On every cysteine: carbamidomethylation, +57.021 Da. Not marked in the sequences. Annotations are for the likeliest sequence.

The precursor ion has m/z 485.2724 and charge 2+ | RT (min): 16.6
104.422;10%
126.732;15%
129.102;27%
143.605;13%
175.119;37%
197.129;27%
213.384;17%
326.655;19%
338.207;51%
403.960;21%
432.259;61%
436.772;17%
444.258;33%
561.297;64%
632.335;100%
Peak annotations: 175.119 (y1), 197.129 (a2), 338.207 (b3), 432.259 (y3), 561.297 (y4), 632.335 (y5)
Putative IDs:
1. [Gln->pyro-Glu]-QLLAEKER | almost certain
PTMs: cyclisation to pyroglutamate on the N-terminus
Formula: C42H72N12O14
Calculated monoisotopic mass: 968.5291 Da
Explained intensity: 66%
Cleavages seen: 4 of 7
Precursor neutral mass: 968.530 Da
Order not fixed by the main ion series: Q1-L3, K6-E7

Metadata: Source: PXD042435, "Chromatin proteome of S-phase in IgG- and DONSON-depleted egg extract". The sample under study is from Xenopus laevis. Sample details: material: egg extract replicating chromatin; fraction: band 06. Digested with trypsin. Instrument: Orbitrap Fusion Lumos.